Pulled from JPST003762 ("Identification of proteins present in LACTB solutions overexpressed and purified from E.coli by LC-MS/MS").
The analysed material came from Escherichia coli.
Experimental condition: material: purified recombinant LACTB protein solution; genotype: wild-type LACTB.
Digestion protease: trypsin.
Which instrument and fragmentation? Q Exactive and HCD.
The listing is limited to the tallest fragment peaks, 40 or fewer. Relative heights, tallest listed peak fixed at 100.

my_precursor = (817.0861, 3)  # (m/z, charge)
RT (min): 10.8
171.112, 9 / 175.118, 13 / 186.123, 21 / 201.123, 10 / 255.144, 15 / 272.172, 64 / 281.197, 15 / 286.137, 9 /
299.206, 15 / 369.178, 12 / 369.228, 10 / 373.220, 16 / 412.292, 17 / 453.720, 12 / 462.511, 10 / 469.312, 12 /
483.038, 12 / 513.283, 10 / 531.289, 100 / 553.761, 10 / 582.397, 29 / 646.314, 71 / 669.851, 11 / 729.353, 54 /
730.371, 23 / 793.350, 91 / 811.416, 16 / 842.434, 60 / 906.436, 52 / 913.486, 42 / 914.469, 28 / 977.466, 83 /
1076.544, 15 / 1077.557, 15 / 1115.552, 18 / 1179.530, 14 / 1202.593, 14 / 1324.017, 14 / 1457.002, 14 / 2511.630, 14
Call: GKIIGIDLGTTNSCVAIM[+15.9949]DGTTPR [99%]
Precursor mass error: +0.5 ppm
Bond coverage: 15 of 23
Neutral mass: 2448.236 Da
Peak identities:
y1	175.118
y2	272.172
y3	373.220
y5	531.289
y6	646.314
y7	793.350
y8	906.436
y8^2	453.720
y9	977.466
y10	1076.544
y11	1179.530
b2	186.123
b3	299.206
b4	412.292
b5	469.312
b6	582.397
y2-NH3	255.144
y5-H2O	513.283
y7-CH4SO	729.353
y8-CH4SO	842.434
y11-CH4SO	1115.552
b3-H2O	281.197
parent-NH3^3	811.416
IG internal	171.112
GID internal	286.137
y10 M+1	1077.557